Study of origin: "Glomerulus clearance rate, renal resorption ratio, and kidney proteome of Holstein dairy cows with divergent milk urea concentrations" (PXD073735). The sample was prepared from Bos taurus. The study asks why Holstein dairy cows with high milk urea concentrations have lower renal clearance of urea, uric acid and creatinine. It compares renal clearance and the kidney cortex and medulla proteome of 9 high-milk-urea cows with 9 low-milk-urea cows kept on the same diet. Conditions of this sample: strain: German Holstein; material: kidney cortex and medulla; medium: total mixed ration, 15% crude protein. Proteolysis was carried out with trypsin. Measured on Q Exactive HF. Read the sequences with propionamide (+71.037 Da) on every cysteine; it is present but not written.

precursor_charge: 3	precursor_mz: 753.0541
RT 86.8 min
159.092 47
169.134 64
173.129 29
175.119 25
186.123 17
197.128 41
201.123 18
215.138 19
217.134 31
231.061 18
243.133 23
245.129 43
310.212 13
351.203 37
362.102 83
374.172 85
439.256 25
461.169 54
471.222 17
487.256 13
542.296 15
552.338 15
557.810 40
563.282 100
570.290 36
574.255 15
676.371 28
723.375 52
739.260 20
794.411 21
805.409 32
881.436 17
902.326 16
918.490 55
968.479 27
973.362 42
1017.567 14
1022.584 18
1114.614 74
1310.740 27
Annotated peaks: PV-CO internal (169.13), y2-H2O (186.12), PV internal (197.13), IE-CO internal (215.14), PF-CO internal (217.13), b2 (231.06), IE internal (243.13), PF internal (245.13), VLP internal (310.21), y3 (351.20), b3 (362.10), PFE internal (374.17), PVIE internal (439.26), b4 (461.17), PFEP internal (471.22), LPFE internal (487.26), PVIEI internal (552.34), y10(2+) (557.81), y5 (563.28), PFEPV internal (570.29), b5 (574.26), y6 (676.37), y7 (805.41), y8 (918.49), y9 (1017.57), y10 (1114.61), y12 (1310.74)
ID: DDMVLPFEPVPVIEIPDFGK 99%
PTMs: none
Chemical formula: C106H161N21O31S
Calculated mass: 2256.1388 Da
Explained intensity: 75%
Protein: Leucine--tRNA ligase, cytoplasmic (LARS1, A0A3S5ZPT9)
Species: Bos taurus
Precursor neutral mass: 2256.140 Da
Residues the ladder does not order: P6-E8, P9-V10, P16-D17, F18-K20